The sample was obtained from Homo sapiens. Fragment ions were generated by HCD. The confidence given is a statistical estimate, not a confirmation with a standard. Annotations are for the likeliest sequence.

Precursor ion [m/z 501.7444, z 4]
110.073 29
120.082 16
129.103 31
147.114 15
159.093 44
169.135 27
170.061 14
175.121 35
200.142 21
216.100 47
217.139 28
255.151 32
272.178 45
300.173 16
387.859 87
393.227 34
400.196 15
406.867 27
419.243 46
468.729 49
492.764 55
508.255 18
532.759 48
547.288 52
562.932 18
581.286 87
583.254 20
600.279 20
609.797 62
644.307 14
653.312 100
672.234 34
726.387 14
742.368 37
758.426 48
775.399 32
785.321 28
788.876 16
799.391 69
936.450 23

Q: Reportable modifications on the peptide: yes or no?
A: Negative.

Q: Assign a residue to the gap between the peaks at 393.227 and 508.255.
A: The gap comes to 115.028. The residue that fits is aspartate (D), residue mass 115.027.

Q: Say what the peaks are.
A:
- y1, 175.121
- y3, 393.227
- y4, 508.255
- y6, 742.368
- y7, 799.391
- y7^2+, 400.196
- y8, 936.450
- y8^2+, 468.729
- y10^2+, 532.759
- y11^2+, 581.286
- y11^3+, 387.859
- y12^2+, 609.797
- y12^3+, 406.867
- y13^2+, 653.312
- y16^2+, 788.876
- b2, 300.173
- b5, 600.279
- y13-18^2+, 644.307
- b5-17, 583.254
- a2, 272.178
- H immonium, 110.073
- F immonium, 120.082
- W immonium, 159.093

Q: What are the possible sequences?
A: WLQDGVSGPGAHGPHDAFR
ID confidence: near certain, 99%
Next best: n/a

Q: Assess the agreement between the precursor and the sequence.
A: Since the calculated m/z is 501.7422, the error works out to +4.3 ppm.